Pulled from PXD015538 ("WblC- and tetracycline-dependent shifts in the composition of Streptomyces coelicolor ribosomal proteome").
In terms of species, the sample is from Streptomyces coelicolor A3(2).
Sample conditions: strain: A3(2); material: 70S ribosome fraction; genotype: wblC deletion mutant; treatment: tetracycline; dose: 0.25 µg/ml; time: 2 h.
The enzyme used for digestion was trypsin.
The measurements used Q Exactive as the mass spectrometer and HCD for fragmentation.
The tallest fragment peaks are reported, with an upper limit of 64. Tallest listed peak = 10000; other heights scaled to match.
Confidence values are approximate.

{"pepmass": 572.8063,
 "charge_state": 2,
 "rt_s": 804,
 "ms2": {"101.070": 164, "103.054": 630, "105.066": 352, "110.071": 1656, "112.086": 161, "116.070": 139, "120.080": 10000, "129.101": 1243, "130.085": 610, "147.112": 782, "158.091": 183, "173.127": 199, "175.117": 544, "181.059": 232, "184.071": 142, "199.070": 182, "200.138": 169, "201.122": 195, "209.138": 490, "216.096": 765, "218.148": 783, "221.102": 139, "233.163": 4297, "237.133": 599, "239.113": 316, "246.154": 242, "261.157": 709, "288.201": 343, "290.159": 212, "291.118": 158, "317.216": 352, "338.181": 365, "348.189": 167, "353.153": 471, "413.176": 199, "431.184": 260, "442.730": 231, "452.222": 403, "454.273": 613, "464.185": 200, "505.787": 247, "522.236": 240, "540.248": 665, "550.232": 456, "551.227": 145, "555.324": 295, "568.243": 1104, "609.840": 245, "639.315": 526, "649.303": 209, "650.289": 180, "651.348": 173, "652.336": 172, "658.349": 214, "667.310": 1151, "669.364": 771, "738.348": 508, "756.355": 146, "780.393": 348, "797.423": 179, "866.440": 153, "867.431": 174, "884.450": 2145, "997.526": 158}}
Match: FLSQNTHVAK
ID confidence: confident
Runners-up: nothing close
Modifications: none
Calculated monoisotopic mass: 1143.6037 Da
Precursor mass error: -4.9 ppm
Bond coverage: 9 of 9
Protein's organism: Streptomyces coelicolor
Assignments:
101.070: immonium Q
110.071: immonium H
120.080: immonium F
129.101: y1-H2O
130.085: y1-NH3
147.112: y1
200.138: y2-H2O
201.122: y2-NH3
209.138: int HV-CO
216.096: int SQ
218.148: y2
221.102: int TH-H2O
233.163: a2
237.133: int HV
239.113: int TH
261.157: b2
317.216: y3
338.181: int THV
348.189: b3
353.153: int NTH
431.184: int SQNT
442.730: y8^2
452.222: int NTHV
454.273: y4
555.324: y5
651.348: y6-H2O
652.336: y6-NH3
669.364: y6
780.393: y7-NH3
797.423: y7
866.440: y8-H2O
867.431: y8-NH3
884.450: y8
997.526: y9